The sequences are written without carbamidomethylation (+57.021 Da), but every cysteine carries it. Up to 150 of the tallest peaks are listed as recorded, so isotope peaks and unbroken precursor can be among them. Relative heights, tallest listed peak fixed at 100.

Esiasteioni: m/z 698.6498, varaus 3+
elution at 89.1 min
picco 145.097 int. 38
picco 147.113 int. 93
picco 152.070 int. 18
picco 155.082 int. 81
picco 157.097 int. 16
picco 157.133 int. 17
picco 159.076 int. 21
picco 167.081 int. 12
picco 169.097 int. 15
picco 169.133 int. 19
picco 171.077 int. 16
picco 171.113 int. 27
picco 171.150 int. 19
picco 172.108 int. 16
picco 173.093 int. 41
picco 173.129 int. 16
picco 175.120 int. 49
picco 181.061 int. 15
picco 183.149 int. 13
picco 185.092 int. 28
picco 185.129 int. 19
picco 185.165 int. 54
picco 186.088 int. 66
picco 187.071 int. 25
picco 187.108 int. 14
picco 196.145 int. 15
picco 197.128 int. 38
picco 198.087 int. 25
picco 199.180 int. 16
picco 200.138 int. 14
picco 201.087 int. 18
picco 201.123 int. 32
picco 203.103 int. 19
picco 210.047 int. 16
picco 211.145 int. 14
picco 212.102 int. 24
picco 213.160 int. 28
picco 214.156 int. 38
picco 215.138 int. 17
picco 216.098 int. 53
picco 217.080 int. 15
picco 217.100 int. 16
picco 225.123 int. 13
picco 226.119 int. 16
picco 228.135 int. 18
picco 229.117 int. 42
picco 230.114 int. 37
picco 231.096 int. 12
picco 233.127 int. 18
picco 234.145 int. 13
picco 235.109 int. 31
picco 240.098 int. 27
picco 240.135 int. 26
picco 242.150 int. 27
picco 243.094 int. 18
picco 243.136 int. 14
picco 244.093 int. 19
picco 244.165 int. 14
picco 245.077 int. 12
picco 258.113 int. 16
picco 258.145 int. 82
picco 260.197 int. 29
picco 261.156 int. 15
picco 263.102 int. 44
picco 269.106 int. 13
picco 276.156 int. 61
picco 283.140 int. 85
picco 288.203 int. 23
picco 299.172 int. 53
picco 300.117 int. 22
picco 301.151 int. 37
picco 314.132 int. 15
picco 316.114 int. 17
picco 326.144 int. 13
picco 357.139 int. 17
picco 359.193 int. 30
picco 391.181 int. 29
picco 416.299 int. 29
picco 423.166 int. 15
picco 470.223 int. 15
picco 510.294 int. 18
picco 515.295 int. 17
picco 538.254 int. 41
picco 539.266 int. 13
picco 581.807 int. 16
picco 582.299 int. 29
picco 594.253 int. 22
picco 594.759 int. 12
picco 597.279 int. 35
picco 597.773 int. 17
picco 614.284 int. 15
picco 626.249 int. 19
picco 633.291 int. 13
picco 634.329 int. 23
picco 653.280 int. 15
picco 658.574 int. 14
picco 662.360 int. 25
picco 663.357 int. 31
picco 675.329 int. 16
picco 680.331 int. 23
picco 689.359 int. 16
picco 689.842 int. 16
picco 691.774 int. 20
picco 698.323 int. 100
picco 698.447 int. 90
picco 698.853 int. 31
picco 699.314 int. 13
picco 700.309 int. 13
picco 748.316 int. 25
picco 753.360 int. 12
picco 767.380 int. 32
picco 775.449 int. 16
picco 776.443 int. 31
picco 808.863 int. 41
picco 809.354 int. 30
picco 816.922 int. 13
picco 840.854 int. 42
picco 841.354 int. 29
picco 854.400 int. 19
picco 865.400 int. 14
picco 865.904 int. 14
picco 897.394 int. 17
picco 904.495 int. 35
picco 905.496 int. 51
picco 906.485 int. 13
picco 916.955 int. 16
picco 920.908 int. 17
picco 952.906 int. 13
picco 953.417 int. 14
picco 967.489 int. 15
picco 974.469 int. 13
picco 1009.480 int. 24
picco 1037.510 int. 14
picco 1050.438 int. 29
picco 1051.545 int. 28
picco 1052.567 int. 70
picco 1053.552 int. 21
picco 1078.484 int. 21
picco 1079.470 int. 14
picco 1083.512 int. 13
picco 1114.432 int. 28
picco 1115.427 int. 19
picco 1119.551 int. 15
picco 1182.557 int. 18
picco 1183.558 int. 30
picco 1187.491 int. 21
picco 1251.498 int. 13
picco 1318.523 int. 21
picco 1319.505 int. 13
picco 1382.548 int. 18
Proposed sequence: ATQIGQIMHGM[Oxidation]EQDFDEK 99%
Chemical formula: C87H136N24O32S2; Theoretical neutral mass: 2092.9194 Da; Matched intensity: 27%; Backbone bonds with an ion: 13 of 17; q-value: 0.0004; From protein: EF-hand domain-containing protein (pat-10, G5EF37); Position in protein: 37-54; Taxon: Caenorhabditis elegans; Cleavage: one end was not made by the enzyme; Residues the ladder does not order: A1-T2, G5-Q6, M11-Q13
Annotation:
mz,ion
145.097,a2
147.113,y1
155.082,b2-H2O
173.093,b2
258.145,y2-H2O
276.156,y2
283.140,b3-H2O
299.172,int QIG
301.151,b3
391.181,y3
538.254,y4
594.253,y10-CH4SO++
594.759,y10-CH4SO++ M+1
626.249,y10++
653.280,y5
691.774,y11++
748.316,y12++
840.854,y14++
841.354,y14++ M+1
865.400,y15-CH4SO++
865.904,y15-CH4SO++ M+1
897.394,y15++
952.906,y16-NH3++
1037.510,b10
1050.438,y9-CH4SO
1114.432,y9
1115.427,y9 M+1
1187.491,y10-CH4SO
1251.498,y10
1382.548,y11

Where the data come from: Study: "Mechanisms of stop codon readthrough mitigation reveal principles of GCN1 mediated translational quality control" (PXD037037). Organisms in this study: Caenorhabditis elegans and Homo sapiens. The protease here was trypsin. Precursors were fragmented using HCD; instrument: Q Exactive HF.